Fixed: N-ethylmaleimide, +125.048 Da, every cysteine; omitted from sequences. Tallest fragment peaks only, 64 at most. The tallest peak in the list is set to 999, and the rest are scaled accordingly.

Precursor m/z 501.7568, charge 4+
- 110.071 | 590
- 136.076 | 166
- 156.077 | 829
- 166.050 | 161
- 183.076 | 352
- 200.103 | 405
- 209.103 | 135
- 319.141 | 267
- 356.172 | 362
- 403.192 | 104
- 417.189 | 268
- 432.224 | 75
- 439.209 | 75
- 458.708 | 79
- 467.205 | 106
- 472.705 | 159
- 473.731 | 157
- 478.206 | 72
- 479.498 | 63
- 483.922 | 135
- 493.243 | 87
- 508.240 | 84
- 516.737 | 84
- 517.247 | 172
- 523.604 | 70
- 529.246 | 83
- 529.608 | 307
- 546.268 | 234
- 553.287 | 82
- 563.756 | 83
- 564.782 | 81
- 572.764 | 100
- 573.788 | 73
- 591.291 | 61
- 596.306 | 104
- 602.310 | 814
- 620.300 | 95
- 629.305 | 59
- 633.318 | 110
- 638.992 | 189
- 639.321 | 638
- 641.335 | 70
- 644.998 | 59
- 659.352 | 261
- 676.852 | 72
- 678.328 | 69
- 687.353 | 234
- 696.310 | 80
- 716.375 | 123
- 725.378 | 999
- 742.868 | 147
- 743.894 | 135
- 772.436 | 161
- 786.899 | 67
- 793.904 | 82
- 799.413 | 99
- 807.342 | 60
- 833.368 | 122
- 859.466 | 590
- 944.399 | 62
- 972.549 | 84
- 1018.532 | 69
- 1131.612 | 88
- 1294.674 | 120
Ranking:
  AQFAHPAGDHLSLLNLYH | high
Theoretical neutral mass: 2003.0013 Da | Precursor mass error: -1.6 ppm | Intensity explained: 63% | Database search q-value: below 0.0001 | Measured neutral mass: 2002.998 Da | Residues whose order the peaks leave open: G8-H10
Labelled peaks: y1 = 156.077, y2 = 319.141, y3 = 432.224, y4 = 546.268, y5 = 659.352, y6 = 772.436, y7 = 859.466, y8 = 972.549, y11 2+ = 641.335, y12 2+ = 676.852, y13 2+ = 725.378, y13 3+ = 483.922, y14 2+ = 793.904, y14 3+ = 529.608, y15 3+ = 553.287, y16 3+ = 602.310, y17 3+ = 644.998, b2 = 200.103, b10 2+ = 516.737, b15 2+ = 786.899, y4-NH3 = 529.246, y13-H2O 2+ = 716.375, b2-NH3 = 183.076, int(AH) = 209.103, int(FAH) = 356.172, int(PAGDH) = 478.206, int(PAGDHL) = 591.291, H immonium = 110.071, Y immonium = 136.076

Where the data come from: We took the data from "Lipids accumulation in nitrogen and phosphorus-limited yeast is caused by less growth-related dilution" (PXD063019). The study's record names Yarrowia lipolytica and Rhodotorula toruloides. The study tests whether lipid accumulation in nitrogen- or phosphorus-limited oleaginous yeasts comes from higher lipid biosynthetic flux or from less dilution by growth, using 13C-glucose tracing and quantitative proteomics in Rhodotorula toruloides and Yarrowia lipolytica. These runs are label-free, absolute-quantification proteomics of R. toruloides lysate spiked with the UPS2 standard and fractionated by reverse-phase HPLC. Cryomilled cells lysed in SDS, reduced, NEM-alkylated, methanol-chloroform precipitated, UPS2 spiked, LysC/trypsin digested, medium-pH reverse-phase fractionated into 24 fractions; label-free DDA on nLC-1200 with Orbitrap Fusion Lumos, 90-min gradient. Sample details: strain: IFO0880; material: cells; method: label-free data-dependent acquisition, Orbitrap Fusion Lumos. Cleaved with trypsin. The fragments were produced by HCD.